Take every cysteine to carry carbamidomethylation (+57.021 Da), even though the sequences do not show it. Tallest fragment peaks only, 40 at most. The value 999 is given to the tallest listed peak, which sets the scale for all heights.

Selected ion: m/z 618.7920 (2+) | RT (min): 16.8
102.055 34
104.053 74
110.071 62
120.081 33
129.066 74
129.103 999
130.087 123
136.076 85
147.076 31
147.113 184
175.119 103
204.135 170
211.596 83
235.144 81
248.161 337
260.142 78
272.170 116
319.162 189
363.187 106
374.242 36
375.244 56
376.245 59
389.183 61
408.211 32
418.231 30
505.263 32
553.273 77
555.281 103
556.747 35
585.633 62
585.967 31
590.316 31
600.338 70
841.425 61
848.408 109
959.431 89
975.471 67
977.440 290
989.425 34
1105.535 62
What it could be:
#1 MKEEENIDTK, high, 99%
Mass error: -0.7 ppm
Explained intensity: 61%
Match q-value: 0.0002
Source protein: Pyridoxal phosphate-dependent transferase (CD630_24240, Q182A9)
Location: 85-94
Observed mass: 1235.569 Da
Labelled peaks: 102.055 -> immonium E, 104.053 -> immonium M, 129.103 -> y1-H2O, 130.087 -> y1-NH3, 147.113 -> y1, 248.161 -> y2, 260.142 -> b2, 363.187 -> y3, 389.183 -> b3, 553.273 -> y9²⁺, 590.316 -> y5, 848.408 -> y7, 959.431 -> y8-H2O, 977.440 -> y8, 989.425 -> b8, 1105.535 -> y9

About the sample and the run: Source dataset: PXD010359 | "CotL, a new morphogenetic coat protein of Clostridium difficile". The biological source of the sample is Clostridioides difficile 630. Sample conditions: strain: 630; material: spores; extract: total spore proteins, urea 8 M. Digestion of the proteins employed trypsin. MS/MS on Q Exactive HF, fragmentation by HCD.